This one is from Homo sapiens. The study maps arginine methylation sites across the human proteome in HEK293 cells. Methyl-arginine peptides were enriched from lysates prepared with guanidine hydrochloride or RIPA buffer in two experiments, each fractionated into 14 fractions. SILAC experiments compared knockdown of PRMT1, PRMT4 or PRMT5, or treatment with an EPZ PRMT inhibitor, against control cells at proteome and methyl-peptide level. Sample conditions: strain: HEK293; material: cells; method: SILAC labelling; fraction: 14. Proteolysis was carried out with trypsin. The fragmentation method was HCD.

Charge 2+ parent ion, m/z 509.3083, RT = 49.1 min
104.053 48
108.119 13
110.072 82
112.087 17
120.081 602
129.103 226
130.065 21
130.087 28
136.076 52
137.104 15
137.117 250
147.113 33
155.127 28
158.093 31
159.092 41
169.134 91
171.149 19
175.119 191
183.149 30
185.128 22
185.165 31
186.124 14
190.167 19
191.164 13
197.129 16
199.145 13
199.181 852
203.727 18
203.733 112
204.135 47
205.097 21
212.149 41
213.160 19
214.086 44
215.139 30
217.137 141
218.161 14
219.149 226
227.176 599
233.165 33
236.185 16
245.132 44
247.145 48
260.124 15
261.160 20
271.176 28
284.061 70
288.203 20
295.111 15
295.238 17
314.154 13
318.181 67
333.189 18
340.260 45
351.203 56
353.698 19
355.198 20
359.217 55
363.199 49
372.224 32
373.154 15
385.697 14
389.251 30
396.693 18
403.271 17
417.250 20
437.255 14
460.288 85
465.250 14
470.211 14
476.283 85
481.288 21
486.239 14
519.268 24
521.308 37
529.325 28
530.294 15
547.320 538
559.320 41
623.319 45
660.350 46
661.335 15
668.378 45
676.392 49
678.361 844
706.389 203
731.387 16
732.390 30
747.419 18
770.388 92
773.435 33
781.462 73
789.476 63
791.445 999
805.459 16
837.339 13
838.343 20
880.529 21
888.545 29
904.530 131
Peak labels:
ion	m/z
y1	175.12
y2	288.20
y3	389.25
y4	460.29
y5	547.32
y6	678.36
y7	791.45
y8	904.53
b2	227.18
b3	340.26
y1-NH3	158.09
y2-NH3	271.18
y3-NH3	372.22
y5-NH3	530.29
y6-H2O	660.35
y6-NH3	661.34
y7-H2O	773.44
a2	199.18
int(TL-H2O)	197.13
int(TL)	215.14
int(IM-CO)	217.14
int(IM)	245.13
int(SAT)	260.12
Imm-M	104.05
Imm-R-NH3	112.09
Candidate: LLIMSATLR (high, 99%)
Calculated mass: 1016.6052 Da
Matched intensity: 56%
Source protein: Probable ATP-dependent RNA helicase DHX37 (DHX37, Q8IY37)
Position in protein: 404-412
Measured neutral mass: 1016.602 Da
Apparently also in the isolation window: FVFM(+15.99)LSTR (2+, m/z 508.77): b2 247.15, y3 363.20, y4 476.28, y5 623.32, y6 770.39